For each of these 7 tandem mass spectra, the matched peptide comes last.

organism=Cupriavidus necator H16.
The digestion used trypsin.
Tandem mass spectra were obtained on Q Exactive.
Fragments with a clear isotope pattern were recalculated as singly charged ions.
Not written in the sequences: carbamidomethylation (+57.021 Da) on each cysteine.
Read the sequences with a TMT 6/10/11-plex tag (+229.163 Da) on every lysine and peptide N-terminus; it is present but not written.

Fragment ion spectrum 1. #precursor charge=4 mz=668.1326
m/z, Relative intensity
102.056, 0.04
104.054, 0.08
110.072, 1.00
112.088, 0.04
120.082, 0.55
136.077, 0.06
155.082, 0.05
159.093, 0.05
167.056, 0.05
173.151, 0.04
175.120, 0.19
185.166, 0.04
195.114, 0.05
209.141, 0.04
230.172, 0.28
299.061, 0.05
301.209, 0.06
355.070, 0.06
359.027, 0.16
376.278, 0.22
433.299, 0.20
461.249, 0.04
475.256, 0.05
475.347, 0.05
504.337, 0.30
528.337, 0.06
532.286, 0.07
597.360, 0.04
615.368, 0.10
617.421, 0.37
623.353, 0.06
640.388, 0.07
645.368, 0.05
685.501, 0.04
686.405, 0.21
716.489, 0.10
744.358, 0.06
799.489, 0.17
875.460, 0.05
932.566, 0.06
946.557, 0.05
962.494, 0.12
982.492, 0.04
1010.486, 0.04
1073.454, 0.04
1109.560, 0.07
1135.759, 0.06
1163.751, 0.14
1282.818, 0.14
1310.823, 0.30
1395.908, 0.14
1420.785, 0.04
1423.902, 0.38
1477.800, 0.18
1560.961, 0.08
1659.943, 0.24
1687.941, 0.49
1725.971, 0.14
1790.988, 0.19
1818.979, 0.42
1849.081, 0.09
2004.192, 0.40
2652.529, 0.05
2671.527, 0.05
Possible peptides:
- VAQLRPGLVFLHFSTELAGASAR, high, 98%
Matched intensity: 41%; Bonds covered: 11 of 22
Ion assignments: 102.06 immonium E | 110.07 immonium H | 112.09 immonium R-NH3 | 120.08 immonium F | 175.12 y1 | 230.17 tag ion | 461.25 y5 | 528.34 b3 | 532.29 y6 | 645.37 y7 | 875.46 y9 | 962.49 y10 | 1109.56 y11 | 1135.76 a9 | 1163.75 b9 | 1282.82 a10 | 1310.82 b10 | 1395.91 a11 | 1423.90 b11 | 1560.96 b12

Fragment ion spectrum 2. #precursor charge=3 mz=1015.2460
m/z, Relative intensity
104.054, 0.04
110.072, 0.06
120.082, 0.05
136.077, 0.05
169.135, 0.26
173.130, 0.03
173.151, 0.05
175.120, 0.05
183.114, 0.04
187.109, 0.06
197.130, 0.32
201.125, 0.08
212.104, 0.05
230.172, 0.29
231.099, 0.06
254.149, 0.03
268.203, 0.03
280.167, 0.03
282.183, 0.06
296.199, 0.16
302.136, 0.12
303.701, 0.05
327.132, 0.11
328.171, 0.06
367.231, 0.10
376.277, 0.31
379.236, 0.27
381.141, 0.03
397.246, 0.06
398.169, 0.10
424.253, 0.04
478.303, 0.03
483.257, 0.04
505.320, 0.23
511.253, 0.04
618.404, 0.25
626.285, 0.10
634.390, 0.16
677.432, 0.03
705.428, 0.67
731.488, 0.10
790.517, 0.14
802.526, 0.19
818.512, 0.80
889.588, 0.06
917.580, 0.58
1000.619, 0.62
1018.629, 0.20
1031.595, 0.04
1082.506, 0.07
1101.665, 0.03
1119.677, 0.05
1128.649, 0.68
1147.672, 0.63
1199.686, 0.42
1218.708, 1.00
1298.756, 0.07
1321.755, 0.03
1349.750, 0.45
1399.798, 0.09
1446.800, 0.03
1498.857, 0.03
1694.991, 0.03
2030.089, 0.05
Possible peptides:
- HGPLALVTEAMPVVTVAPNDALLEK, high, 99%
Matched intensity: 90%; Bonds covered: 21 of 24
Ion assignments: 104.05 immonium M | 110.07 immonium H | 169.14 PV-CO internal | 173.13 VT-CO internal | 183.11 VT-H2O internal | 197.13 PV internal | 201.13 VT internal | 212.10 PN internal | 230.17 tag ion | 231.10 TE internal | 282.18 PLA internal | 296.20 PVV internal | 302.14 TEA internal | 327.13 PND internal | 328.17 MPV internal | 367.23 b1 | 376.28 y1 | 397.25 PVVT internal | 398.17 APND internal | 424.25 b2 | 505.32 y2 | 511.25 PNDAL internal | 618.40 y3 | 634.39 b4 | 677.43 a5 | 705.43 b5 | 731.49 y4 | 790.52 a6 | 802.53 y5 | 818.51 b6 | 889.59 a7 | 917.58 b7 | 1000.62 b8-H2O | 1018.63 b8 | 1031.60 y7 | 1119.68 a9 | 1128.65 y8 | 1147.67 b9 | 1199.69 y9 | 1218.71 b10 | 1298.76 y10 | 1321.76 a11 | 1349.75 b11 | 1399.80 y11 | 1446.80 b12 | 1694.99 y14

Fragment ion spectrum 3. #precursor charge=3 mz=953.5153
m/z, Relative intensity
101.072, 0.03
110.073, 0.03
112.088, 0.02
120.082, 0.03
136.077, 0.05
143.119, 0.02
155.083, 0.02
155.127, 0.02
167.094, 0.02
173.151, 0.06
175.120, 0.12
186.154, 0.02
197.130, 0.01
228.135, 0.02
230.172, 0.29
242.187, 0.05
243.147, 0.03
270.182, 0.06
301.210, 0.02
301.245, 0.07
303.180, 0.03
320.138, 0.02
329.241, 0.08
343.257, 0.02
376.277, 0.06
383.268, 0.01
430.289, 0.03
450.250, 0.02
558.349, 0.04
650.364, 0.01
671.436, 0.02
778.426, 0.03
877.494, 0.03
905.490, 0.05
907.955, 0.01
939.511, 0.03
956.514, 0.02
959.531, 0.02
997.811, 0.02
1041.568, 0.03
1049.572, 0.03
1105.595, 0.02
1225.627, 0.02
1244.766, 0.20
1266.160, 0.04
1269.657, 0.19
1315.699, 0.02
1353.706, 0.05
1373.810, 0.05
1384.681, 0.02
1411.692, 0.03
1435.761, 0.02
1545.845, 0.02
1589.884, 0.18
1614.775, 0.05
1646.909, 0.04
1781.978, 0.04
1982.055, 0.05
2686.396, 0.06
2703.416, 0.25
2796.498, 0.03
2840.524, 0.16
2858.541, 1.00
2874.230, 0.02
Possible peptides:
- VTQIKTDETDGYTAVQVTFGAR, high, 99%
Matched intensity: 66%; Bonds covered: 16 of 21
Ion assignments: 101.07 immonium Q | 112.09 immonium R-NH3 | 120.08 immonium F | 136.08 immonium Y | 175.12 y1 | 230.17 tag ion | 301.25 a1 | 303.18 y3 | 329.24 b1 | 430.29 b2 | 450.25 y4 | 558.35 b3 | 650.36 y6 | 671.44 b4 | 778.43 y7 | 877.49 y8 | 905.49 b12^2+ | 1049.57 y10 | 1244.77 b7 | 1269.66 y12 | 1373.81 b8 | 1384.68 y13 | 1589.88 b10 | 1614.78 y15 | 1646.91 b11 | 1982.06 b14 | 2858.54 precursor

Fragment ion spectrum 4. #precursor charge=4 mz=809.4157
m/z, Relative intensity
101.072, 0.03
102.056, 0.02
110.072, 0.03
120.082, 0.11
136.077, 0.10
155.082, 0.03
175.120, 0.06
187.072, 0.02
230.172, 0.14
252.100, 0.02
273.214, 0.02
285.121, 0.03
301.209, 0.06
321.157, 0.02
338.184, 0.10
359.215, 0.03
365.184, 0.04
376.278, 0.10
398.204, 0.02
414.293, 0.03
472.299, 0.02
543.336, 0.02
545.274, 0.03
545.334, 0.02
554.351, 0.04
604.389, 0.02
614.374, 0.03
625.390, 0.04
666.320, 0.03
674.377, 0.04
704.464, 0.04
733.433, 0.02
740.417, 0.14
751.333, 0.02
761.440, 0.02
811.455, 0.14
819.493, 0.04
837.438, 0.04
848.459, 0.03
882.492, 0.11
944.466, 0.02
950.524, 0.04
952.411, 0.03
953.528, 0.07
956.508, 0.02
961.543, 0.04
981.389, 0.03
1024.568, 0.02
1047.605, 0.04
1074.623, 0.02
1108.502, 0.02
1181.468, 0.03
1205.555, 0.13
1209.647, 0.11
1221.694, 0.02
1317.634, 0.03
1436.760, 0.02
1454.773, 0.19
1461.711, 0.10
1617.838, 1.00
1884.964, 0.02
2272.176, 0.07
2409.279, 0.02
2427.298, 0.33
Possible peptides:
- VGPAADAAAANAFGVLLQYPGVNGDVNDYR, fairly high, 90%
Matched intensity: 57%; Bonds covered: 14 of 29
Ion assignments: 101.07 immonium Q | 120.08 immonium F | 136.08 immonium Y | 175.12 y1 | 230.17 tag ion | 321.16 y2-NH3 | 338.18 y2 | 554.35 b4 | 625.39 b5 | 666.32 y5 | 740.42 b6 | 811.46 b7 | 882.49 b8 | 952.41 y8 | 953.53 b9 | 1024.57 b10 | 1108.50 y10 | 1205.56 y11 | 1209.65 b12 | 1617.84 precursor^2+

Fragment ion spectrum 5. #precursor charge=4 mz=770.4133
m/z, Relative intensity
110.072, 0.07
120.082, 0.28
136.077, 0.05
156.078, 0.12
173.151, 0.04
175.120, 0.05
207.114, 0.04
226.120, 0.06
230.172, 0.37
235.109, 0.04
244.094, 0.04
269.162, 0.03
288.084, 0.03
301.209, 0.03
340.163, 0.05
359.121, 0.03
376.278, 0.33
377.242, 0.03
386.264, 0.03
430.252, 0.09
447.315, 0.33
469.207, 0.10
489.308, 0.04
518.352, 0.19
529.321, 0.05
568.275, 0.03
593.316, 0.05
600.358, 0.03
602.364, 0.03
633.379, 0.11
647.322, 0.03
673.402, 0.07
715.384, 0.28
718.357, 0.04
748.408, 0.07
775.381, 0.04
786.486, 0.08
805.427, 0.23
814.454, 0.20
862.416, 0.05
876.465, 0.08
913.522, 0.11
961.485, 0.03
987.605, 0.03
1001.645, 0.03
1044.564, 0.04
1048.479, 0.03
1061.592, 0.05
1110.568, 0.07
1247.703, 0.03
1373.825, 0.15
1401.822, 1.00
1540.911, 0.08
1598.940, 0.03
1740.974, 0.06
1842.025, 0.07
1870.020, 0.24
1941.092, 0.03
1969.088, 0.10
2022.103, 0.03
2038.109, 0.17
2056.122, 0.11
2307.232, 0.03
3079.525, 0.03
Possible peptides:
- AEVADVVMKPQNEVSFAGDDAAK, high, 99%
Matched intensity: 82%; Bonds covered: 20 of 22
Ion assignments: 120.08 immonium F | 207.11 SF-CO internal | 226.12 PQ internal | 230.17 tag ion | 235.11 SF internal | 244.09 NE internal | 288.08 GDD internal | 301.21 b1 | 340.16 PQN internal | 359.12 AGDD internal | 376.28 y1 | 430.25 b2 | 447.32 y2 | 469.21 PQNE internal | 489.31 MK internal | 518.35 y3 | 529.32 b3 | 568.28 PQNEV internal | 600.36 b4 | 633.38 y4 | 715.38 b5 | 718.36 y12-NH3^2+ | 748.41 y5 | 805.43 y6 | 814.45 b6 | 876.47 y7 | 913.52 b7 | 1044.56 b8 | 1110.57 y9 | 1373.83 a9 | 1401.82 b9 | 1740.97 b12 | 1842.03 a13 | 1870.02 b13 | 1941.09 a14 | 1969.09 b14 | 2038.11 b15-H2O | 2056.12 b15

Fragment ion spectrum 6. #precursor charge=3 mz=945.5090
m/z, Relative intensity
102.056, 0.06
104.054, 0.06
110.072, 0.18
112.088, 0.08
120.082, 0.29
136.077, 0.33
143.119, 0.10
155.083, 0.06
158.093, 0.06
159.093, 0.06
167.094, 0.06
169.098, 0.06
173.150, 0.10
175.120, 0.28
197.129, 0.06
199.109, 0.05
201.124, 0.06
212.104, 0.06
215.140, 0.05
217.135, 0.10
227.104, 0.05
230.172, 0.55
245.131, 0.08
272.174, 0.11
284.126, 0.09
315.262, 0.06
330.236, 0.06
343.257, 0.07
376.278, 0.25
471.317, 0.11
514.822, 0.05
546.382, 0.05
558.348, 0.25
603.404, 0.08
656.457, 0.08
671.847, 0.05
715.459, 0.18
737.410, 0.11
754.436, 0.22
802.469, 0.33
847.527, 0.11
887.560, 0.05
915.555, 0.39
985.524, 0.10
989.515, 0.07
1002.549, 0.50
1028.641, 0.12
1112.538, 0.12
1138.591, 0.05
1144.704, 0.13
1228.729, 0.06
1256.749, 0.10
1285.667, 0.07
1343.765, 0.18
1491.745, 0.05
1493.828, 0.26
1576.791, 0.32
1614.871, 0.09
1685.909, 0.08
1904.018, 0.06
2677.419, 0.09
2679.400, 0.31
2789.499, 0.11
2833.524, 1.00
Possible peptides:
- LSLLPFRGDDAAEAFACITPTLAR, fairly high, 90%
Matched intensity: 30%; Bonds covered: 9 of 23
Ion assignments: 102.06 immonium E | 112.09 immonium R-NH3 | 120.08 immonium F | 158.09 y1-NH3 | 175.12 y1 | 230.17 tag ion | 315.26 a1 | 343.26 b1 | 656.46 b4 | 754.44 y7-NH3 | 985.52 y9-NH3 | 1002.55 y9 | 1228.73 b9 | 1343.77 b10 | 1491.75 y14 | 1614.87 b13 | 1685.91 b14 | 1904.02 b16

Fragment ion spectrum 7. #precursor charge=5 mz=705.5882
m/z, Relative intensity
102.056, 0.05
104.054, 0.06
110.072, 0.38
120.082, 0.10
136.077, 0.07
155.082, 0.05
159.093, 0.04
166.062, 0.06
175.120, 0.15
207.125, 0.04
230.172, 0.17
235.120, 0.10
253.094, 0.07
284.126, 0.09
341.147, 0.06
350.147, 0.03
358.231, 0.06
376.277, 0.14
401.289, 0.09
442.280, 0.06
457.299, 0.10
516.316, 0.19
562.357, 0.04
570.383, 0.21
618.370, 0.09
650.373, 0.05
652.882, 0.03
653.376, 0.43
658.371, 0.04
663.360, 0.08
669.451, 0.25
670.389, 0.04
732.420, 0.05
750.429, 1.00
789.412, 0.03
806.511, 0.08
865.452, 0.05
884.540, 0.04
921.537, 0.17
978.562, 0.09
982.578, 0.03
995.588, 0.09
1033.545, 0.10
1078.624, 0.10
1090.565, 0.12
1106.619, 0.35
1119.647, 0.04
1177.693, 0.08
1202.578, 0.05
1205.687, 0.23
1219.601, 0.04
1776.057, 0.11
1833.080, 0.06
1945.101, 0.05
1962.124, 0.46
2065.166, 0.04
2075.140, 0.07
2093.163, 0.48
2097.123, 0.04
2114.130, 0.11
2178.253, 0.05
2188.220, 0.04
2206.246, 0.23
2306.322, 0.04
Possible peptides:
- QVLVHDGQVVNKGEMIVEGPADPHDILR, high, 99%
Matched intensity: 85%; Bonds covered: 24 of 27
Ion assignments: 102.06 immonium E | 104.05 immonium M | 110.07 immonium H | 155.08 GP internal | 175.12 y1 | 207.13 PH-CO internal | 230.17 tag ion | 235.12 PH internal | 253.09 HD internal | 284.13 EGP internal | 341.15 GPAD internal | 350.15 DPH internal | 358.23 b1 | 401.29 y3 | 457.30 b2 | 516.32 y4 | 570.38 b3 | 652.88 b10^2+ | 653.38 y5 | 658.37 NKGE internal | 669.45 b4 | 732.42 y6-H2O | 750.43 y6 | 806.51 b5 | 865.45 y7 | 921.54 b6 | 978.56 b7 | 1033.55 y9 | 1078.62 a8 | 1090.57 y10 | 1106.62 b8 | 1177.69 a9 | 1202.58 y11-NH3 | 1205.69 b9 | 1219.60 y11 | 1776.06 b12 | 1833.08 b13 | 1945.10 b14-NH3 | 1962.12 b14 | 2065.17 a15 | 2075.14 b15-H2O | 2093.16 b15 | 2178.25 a16 | 2188.22 b16-H2O | 2206.25 b16